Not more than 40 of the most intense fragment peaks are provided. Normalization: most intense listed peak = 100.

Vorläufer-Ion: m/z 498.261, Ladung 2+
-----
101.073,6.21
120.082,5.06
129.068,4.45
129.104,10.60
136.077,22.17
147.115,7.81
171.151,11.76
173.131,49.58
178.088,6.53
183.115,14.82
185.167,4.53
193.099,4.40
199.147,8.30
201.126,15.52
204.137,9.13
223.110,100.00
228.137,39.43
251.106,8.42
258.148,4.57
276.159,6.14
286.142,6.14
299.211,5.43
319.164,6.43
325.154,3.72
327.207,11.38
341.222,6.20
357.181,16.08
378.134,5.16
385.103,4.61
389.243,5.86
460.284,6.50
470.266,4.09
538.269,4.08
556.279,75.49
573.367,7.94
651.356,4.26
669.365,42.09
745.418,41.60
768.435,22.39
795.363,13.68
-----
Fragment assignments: 147.115 (y1 +K), 276.159 (y2 +E), 389.243 (y3 +I), 460.284 (y4 +A), 573.367 (y5 +I), 745.418 (y7 +GD), 251.106 (b2 +SY), 129.104 (y1-H2O), 258.148 (y2-H2O), 223.110 (a2), 286.142 (GDI internal), 357.181 (GDIA internal), 136.077 (Imm-Y)
Top hit: SYGDIAIEK (0.99)
PTMs: none
Chemical formula: C44H70N10O16
Theoretical neutral mass: 994.4971 Da
Share of listed intensity explained: 39%
Bond coverage: 6 of 8
Residues whose order the peaks leave open: S1-Y2, G3-D4

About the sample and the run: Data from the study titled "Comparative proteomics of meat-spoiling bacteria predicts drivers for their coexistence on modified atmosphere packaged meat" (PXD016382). Recorded for this sample: material: bacterial cells; medium: meat simulation medium; time: exponential growth phase. enzyme=trypsin. Spectra were recorded on Q Exactive HF-X using HCD fragmentation.